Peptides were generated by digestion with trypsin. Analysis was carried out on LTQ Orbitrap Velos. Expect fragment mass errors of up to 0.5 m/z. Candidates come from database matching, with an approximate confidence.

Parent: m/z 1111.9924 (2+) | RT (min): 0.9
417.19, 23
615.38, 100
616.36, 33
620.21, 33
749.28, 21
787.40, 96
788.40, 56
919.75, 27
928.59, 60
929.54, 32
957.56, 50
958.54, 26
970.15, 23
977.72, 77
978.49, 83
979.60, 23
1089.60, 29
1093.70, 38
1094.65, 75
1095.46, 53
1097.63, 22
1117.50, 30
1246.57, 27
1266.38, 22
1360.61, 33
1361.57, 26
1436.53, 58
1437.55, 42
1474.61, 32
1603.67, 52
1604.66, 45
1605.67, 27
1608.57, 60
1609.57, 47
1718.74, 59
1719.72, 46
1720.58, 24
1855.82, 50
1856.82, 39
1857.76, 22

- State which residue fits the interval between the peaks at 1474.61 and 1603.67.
  The gap amounts to 129.06; the matching residue is glutamate (E) at residue mass 129.04.

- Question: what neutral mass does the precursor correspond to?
  (m/z − 1.00728) × 2 = 2221.970 Da.

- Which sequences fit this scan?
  {"MHVHDENNEC(+57.02)GIGDVVEIR": "99%"}

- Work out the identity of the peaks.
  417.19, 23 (y3)
615.38, 100 (y5)
616.36, 33 (y5 iso1)
620.21, 33 (b5)
749.28, 21 (b6)
787.40, 96 (y7)
788.40, 56 (y7 iso1)
919.75, 27 (?)
928.59, 60 (y16 2+)
929.54, 32 (?)
957.56, 50 (y9)
958.54, 26 (y9 iso1)
970.15, 23 (?)
977.72, 77 (?)
978.49, 83 (?)
979.60, 23 (?)
1089.60, 29 (?)
1093.70, 38 (?)
1094.65, 75 (?)
1095.46, 53 (?)
1097.63, 22 (?)
1117.50, 30 (y10)
1246.57, 27 (y11)
1266.38, 22 (b10)
1360.61, 33 (y12)
1361.57, 26 (y12 iso1)
1436.53, 58 (b12)
1437.55, 42 (b12 iso1)
1474.61, 32 (y13)
1603.67, 52 (y14)
1604.66, 45 (y14 iso1)
1605.67, 27 (?)
1608.57, 60 (b14)
1609.57, 47 (b14 iso1)
1718.74, 59 (y15)
1719.72, 46 (y15 iso1)
1720.58, 24 (?)
1855.82, 50 (y16)
1856.82, 39 (y16 iso1)
1857.76, 22 (?)

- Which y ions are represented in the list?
  y3, y5, y7, y9, y10, y11, y12, y13, y14, y15 and y16.